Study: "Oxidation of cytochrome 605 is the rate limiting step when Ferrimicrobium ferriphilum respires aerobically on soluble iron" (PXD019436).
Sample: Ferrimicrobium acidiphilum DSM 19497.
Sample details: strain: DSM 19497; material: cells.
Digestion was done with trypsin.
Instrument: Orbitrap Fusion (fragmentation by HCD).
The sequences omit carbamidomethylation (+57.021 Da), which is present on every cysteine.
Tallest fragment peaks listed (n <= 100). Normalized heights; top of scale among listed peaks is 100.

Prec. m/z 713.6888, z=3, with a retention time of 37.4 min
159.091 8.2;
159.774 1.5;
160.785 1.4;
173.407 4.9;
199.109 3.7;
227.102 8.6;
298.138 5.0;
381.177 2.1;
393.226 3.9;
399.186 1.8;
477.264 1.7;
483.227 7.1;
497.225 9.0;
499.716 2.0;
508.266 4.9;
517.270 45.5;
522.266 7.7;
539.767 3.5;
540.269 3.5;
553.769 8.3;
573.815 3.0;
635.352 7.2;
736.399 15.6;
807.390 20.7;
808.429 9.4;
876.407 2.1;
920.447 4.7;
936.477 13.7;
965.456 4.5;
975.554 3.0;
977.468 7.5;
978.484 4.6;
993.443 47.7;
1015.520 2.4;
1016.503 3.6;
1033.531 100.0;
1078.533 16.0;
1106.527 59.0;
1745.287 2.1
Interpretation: AYRETGEWLPEATIEAFR, probability 90%
Formula: C97H143N25O30
Calculated mass: 2138.0433 Da
Explained intensity: 81%
Bond coverage: 7 of 17
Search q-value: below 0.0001
Source protein: Isocitrate dehydrogenase [NADP] (icd2, A0A0D8FUQ2)
Residues: 63-80
Measured neutral mass: 2138.045 Da
Residues whose order the peaks leave open: A1-W8, E11-A12, A16-R18
Annotation: W immonium = 159.09, internal-PE-CO = 199.11, internal-PE = 227.10, internal-PEA = 298.14, y3 = 393.23, internal-PEAT = 399.19, b8 2+ = 497.23, y9-H2O 2+ = 508.27, y9 2+ = 517.27, y4 = 522.27, b9 2+ = 553.77, y10 2+ = 573.82, y5 = 635.35, y6 = 736.40, y8 = 936.48, b8 = 993.44, y9-H2O = 1015.52, y9-NH3 = 1016.50, y9 = 1033.53, a9 = 1078.53, b9 = 1106.53